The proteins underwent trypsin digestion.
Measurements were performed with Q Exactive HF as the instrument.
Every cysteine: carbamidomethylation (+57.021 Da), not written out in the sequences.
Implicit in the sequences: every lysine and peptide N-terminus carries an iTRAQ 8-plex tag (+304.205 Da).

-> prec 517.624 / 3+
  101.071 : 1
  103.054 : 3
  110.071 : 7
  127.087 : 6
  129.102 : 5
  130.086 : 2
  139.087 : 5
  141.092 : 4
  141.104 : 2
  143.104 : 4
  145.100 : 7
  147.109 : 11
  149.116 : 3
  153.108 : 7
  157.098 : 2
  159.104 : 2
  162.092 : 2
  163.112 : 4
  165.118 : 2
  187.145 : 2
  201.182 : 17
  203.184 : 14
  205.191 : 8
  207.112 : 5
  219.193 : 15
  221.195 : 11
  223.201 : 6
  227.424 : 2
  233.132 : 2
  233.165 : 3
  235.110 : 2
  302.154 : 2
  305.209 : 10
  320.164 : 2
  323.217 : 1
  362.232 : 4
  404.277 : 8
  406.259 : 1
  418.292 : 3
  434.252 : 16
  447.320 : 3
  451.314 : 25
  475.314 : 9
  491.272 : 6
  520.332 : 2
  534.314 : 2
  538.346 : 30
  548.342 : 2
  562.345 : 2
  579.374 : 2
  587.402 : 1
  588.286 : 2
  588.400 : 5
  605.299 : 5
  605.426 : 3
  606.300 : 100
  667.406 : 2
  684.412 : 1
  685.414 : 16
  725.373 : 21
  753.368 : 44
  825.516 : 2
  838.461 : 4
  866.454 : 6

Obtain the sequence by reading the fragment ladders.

The precursor m/z of 517.624 at charge 3+ translates to a neutral mass of 1549.850 Da.

y ladder, starting at 19.018 for water plus a proton, read from the C-terminus:
y1 451.314: +432.296 = K(+304.21)
y2 538.346: +87.032 = S
y3 685.414: +147.068 = F
Whole peptide (MH+) minus the last y ion: 865.44 = residues left unassigned

From a start of one proton (1.007), the b ions read from the N-terminal end:
b1 434.252: +433.245 = E with the terminal +304.21
b2 491.272: +57.020 = G
b3 606.300: +115.028 = D
b4 753.368: +147.068 = F
b5 866.454: +113.086 = L/I
The last b ion falls 666.39 short of MH+ minus water, which corresponds to residues left unassigned

Match = EGDFIFSK, mass (calc.) = 1549.860 Da. Caveat: nothing in these steps tells L from I.

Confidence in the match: confident, 99%
Peak assignments: {"whole tag": 305.209, "a1": 406.259, "b1": 434.252, "y1": 451.314, "b2": 491.272, "y2-H2O": 520.332, "y2": 538.346, "b3-H2O": 588.286, "b3": 606.300, "y3-H2O": 667.406, "y3": 685.414, "a4": 725.373, "b4": 753.368, "a5": 838.461, "b5": 866.454}